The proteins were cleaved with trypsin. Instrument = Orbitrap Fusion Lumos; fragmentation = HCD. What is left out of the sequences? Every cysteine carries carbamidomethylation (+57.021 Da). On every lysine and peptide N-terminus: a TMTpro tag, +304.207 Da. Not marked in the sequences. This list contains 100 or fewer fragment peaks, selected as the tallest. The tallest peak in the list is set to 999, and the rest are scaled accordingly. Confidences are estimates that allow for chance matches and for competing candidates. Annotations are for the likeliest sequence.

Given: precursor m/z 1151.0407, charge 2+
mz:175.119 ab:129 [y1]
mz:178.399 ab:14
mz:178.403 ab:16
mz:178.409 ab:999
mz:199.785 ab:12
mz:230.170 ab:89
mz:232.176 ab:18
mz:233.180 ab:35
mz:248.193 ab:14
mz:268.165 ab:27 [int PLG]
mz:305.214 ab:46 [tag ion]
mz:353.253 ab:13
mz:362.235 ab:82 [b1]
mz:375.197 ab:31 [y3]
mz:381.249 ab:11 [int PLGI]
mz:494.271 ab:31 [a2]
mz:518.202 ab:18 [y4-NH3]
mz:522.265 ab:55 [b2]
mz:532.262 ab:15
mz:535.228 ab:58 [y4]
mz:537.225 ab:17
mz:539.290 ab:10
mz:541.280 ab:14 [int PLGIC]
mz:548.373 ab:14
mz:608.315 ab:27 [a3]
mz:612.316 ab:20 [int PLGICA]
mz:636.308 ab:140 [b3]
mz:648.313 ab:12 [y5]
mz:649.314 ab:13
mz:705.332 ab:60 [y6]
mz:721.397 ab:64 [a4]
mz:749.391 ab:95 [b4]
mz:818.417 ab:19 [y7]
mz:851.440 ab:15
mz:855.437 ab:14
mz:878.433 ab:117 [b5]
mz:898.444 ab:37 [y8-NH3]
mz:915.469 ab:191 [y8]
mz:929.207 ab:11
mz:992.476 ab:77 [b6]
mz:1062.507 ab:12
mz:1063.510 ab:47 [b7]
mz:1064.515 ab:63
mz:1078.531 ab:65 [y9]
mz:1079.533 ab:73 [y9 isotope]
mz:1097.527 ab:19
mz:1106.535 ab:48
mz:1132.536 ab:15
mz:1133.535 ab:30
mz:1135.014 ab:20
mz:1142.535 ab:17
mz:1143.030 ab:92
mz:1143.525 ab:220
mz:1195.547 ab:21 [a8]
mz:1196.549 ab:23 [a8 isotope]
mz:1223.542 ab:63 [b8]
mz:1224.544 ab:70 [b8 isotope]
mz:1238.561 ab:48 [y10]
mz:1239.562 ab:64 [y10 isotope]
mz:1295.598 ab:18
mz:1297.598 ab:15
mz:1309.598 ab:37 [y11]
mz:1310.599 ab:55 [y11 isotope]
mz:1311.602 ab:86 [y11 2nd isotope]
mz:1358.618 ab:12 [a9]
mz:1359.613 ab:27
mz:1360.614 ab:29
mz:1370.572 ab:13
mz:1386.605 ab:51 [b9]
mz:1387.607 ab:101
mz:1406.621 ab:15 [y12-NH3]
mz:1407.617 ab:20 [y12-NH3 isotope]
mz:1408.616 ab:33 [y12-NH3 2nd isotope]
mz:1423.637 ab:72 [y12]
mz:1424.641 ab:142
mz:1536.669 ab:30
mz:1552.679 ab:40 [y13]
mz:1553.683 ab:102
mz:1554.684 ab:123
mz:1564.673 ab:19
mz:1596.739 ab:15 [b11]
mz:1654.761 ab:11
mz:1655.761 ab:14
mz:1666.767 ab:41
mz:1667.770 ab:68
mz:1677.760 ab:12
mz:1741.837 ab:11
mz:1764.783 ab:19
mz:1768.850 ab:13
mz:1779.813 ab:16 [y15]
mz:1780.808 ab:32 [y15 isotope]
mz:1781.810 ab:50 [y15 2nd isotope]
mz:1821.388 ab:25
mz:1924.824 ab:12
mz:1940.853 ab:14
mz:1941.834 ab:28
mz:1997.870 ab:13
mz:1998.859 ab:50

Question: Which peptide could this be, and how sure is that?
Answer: GCNIENACYPLGICAER
Assignment confidence: 99%
Could also be: none found

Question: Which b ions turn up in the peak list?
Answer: b1, b2, b3, b4, b5, b6, b7, b8, b9 and b11.